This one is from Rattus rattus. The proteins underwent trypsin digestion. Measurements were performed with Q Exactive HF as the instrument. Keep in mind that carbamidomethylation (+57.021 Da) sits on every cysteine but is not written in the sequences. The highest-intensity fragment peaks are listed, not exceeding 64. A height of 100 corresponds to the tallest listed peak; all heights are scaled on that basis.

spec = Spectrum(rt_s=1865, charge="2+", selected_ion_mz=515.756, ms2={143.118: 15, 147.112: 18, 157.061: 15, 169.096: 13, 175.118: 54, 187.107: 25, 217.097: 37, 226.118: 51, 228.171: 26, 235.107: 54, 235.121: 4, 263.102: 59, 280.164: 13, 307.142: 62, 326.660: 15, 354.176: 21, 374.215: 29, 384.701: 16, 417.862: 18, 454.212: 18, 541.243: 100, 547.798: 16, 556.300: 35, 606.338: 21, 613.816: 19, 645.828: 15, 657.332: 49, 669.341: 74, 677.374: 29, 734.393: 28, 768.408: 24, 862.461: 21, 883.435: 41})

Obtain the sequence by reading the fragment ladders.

The precursor, m/z 515.756 with charge state 2+, has neutral mass 1029.497 Da.

The y series goes from the C-terminus, and its starting value is water plus a proton (19.018):
y1 147.112: +128.094 = K
y2 307.142: +160.030 = C(+57.02)
y3 454.212: +147.070 = F
y4 541.243: +87.031 = S
y5 669.341: +128.098 = K
y6 768.408: +99.067 = V
y7 883.435: +115.027 = D
How far from the last y ion to MH+? 147.07 = F

Calculated mass 1029.495 Da; matched peptide FDVKSFCK.

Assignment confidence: 99%
Interpreted peaks: 147.112 y1 | 228.171 int. VK | 235.107 a2 | 263.102 b2 | 307.142 y2 | 326.660 y5-NH3 2+ | 354.176 b6-NH3 2+ | 384.701 y6 2+ | 454.212 y3 | 541.243 y4 | 669.341 y5 | 768.408 y6 | 883.435 y7